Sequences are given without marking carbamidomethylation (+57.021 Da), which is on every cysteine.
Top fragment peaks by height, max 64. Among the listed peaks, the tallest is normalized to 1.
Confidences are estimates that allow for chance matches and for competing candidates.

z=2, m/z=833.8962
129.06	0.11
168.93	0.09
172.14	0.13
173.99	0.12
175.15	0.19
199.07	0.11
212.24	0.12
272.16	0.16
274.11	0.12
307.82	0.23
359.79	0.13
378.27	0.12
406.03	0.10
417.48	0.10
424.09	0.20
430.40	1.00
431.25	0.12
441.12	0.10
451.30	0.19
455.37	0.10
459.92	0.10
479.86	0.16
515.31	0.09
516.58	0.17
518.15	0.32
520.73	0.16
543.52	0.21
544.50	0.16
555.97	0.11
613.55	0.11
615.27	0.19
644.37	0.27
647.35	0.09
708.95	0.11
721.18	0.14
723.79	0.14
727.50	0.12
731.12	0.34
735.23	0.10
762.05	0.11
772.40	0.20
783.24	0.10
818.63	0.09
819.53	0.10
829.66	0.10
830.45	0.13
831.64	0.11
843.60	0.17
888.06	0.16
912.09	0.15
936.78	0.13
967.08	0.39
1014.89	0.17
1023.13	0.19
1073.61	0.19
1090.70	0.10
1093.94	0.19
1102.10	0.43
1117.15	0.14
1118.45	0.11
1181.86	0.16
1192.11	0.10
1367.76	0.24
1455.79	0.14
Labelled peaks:
175.15  y1 +R
430.40  y4 +PTG
543.52  y5 +I
818.63  y7 +FQ
1181.86  y10 +TDF
1367.76  y12 +DA
272.16  a3
431.25  y4 13C
Leading candidate: NANDATDFFQIPTGR
P(correct): 90%
Monoisotopic mass: 1665.7747 Da; Backbone bonds with an ion: 6 of 14; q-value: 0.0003; Observed mass: 1665.778 Da; Order taken from the database: N1-N3, D4-A5, T6-F8, F9-Q10, P12-G14

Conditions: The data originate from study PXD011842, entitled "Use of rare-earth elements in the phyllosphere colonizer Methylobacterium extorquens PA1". The biological material was derived from Methylorubrum extorquens PA1. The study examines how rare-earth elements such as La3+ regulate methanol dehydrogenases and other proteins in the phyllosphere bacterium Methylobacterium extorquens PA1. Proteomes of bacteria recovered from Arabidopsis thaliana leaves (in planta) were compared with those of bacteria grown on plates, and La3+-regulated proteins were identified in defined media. Recorded for this sample: strain: PA1; material: bacterial cells. Protease: trypsin. Instrument and fragmentation method: Orbitrap Fusion, HCD. Fragments were measured at unit resolution, so match them within 0.5 m/z.